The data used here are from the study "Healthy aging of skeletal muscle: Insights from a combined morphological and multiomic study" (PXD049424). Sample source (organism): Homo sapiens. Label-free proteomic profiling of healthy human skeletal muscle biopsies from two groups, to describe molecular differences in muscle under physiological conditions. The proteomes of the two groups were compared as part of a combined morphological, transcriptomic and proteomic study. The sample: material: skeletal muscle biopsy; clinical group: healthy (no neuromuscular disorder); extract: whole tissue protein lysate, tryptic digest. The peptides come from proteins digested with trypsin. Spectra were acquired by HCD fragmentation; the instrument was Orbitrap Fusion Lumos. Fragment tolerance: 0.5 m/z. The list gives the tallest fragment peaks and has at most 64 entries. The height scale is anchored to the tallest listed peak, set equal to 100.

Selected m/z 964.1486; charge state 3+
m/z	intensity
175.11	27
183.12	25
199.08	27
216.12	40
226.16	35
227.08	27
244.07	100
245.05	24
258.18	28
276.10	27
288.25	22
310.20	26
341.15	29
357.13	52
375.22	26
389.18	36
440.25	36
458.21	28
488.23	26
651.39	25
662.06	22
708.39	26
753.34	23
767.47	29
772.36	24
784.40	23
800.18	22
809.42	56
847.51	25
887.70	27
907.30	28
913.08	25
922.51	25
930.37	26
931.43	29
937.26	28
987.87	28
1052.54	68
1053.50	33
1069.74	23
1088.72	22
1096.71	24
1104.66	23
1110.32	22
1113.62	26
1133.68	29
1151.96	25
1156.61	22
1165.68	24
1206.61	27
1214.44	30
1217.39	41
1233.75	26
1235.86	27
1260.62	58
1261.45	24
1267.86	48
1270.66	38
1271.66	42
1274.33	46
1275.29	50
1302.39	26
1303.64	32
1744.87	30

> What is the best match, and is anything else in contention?
NEITLQW[Dioxidation]TKPVYDGGSM[Oxidation]ITGYIVEK, very likely, 85%

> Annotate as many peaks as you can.
216.12 [a2]; 226.16 [b2-H2O]; 244.07 [b2]; 258.18 [y2-H2O]; 276.10 [y2]; 357.13 [b3]; 375.22 [y3]; 440.25 [b4-H2O]; 458.21 [b4]; 488.23 [y4]; 651.39 [y5]; 708.39 [y6]; 753.34 [b12++]; 809.42 [y7]; 922.51 [y8]; 937.26 [y17++]; 987.87 [y18++]; 1052.54 [y9-NH3]; 1053.50 [y9-NH3 13C]; 1096.71 [y19++]; 1156.61 [y10]; 1217.39 [y21++]; 1267.86 [y22++]; 1270.66 [y12]; 1744.87 [y16]

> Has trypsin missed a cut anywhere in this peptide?
Missed cleavages: none.